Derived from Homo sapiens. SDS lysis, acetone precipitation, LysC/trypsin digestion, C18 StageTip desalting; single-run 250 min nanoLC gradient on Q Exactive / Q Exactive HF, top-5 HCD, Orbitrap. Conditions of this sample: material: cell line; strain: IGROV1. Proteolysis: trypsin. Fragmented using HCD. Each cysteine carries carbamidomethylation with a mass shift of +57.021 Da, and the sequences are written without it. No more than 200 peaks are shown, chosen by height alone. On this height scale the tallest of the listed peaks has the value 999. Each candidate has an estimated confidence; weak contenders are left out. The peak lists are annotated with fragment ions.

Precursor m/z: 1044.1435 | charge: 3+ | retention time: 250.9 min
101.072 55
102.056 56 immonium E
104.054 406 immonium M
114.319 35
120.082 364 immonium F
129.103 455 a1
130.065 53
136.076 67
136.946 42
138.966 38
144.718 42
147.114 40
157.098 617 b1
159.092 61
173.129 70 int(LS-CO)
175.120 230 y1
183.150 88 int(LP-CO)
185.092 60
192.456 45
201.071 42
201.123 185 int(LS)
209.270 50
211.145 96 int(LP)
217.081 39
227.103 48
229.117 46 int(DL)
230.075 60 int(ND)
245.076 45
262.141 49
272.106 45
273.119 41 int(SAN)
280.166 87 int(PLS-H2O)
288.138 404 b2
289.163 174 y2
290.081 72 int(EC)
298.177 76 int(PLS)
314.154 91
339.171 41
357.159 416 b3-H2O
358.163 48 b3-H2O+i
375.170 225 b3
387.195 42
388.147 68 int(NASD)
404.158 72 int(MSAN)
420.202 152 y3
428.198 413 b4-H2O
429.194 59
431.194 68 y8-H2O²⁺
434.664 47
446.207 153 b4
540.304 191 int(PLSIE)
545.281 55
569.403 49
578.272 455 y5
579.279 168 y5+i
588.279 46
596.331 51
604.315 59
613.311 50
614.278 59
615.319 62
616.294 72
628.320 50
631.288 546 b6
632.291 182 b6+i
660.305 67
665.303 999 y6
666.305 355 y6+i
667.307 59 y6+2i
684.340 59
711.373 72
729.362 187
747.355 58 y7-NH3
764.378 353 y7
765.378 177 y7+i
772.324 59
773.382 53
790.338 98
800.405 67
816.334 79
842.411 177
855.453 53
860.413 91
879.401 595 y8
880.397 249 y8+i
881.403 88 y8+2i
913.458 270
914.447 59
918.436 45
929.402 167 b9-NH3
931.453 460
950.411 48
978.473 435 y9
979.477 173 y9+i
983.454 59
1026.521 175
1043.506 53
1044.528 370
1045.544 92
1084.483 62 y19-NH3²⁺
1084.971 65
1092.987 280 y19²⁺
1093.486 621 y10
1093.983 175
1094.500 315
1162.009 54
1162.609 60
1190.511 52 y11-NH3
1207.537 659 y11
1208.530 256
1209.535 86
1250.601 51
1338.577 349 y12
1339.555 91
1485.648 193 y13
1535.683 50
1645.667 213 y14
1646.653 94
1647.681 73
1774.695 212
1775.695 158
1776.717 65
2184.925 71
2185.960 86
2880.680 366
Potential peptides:
1) [Carbamyl]-LMSANASDLPLSIECFMNDVDVSGTMNR [0.99]
Chemical formula: C128H208N36O47S4 | Error: +6.7 ppm | Intensity explained: 66% | Cleavages seen: 19 of 27 | Organism: Homo sapiens | Observed mass: 3129.409 Da | Stretches of unproven order: N5-A6, S7-L9, P10-E14, G24-T25